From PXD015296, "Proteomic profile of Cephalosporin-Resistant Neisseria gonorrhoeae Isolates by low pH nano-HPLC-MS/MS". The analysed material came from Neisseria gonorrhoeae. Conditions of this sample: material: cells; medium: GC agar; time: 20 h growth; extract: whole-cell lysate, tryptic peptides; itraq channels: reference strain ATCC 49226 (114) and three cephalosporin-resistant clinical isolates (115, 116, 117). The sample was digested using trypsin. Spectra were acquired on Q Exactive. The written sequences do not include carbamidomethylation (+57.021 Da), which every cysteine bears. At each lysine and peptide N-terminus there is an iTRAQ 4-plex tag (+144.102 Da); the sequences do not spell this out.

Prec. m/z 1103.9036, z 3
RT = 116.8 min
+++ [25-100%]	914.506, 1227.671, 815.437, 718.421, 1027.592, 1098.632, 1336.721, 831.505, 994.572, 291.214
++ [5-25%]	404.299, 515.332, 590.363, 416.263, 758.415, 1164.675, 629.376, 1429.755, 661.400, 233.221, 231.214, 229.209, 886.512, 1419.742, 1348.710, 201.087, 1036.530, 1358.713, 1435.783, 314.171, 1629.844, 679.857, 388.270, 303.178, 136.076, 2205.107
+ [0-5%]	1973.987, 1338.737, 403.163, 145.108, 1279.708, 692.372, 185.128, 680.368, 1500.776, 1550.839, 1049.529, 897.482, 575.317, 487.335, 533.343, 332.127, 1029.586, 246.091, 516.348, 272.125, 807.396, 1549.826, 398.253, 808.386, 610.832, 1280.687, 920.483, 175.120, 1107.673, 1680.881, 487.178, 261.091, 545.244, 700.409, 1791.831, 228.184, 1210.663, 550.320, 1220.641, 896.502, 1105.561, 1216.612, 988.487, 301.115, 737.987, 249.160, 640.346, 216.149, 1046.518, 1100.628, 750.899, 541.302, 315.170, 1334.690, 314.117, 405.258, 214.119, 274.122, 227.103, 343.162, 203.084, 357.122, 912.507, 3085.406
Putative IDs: {"ASLVNEGVLAEMAAEMNVGDGLYLGAGELK": "near certain, 99%"}
Elemental formula: C138[13C]6H237N35[15N]2O47S2
Mass error: +0.4 ppm
Bonds covered: 28 of 29
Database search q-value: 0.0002
Source protein: Ribonuclease 3 (rnc, Q5F9X7)
Position in protein: 78-107
Explained peaks: {"291.21": "y1", "404.30": "y2", "533.34": "y3", "590.36": "y4", "661.40": "y5", "718.42": "y6", "831.51": "y7", "994.57": "y8", "1164.68": "y10", "1279.71": "y11", "640.35": "y11++", "1336.72": "y12", "1435.78": "y13", "1549.83": "y14", "1680.88": "y15", "216.15": "b1", "303.18": "b2", "416.26": "b3", "515.33": "b4", "629.38": "b5", "758.42": "b6", "815.44": "b7", "914.51": "b8", "1027.59": "b9", "1098.63": "b10", "1227.67": "b11", "1358.71": "b12", "1429.76": "b13", "1500.78": "b14", "1629.84": "b15", "1973.99": "b18", "700.41": "y6-H2O", "398.25": "b3-H2O", "896.50": "b8-H2O", "897.48": "b8-NH3", "388.27": "a3", "487.34": "a4", "886.51": "a8", "185.13": "internal LA", "201.09": "internal AE", "203.08": "internal MA", "214.12": "internal VN", "246.09": "internal MN", "261.09": "internal EM", "272.13": "internal AAE", "274.12": "internal MAA", "301.12": "internal NEG", "314.12": "internal AEM-H2O", "314.17": "internal LAE", "332.13": "internal AEM", "343.16": "internal VNE", "403.16": "internal AEMA", "136.08": "immonium Y", "1550.84": "y14 isotope"}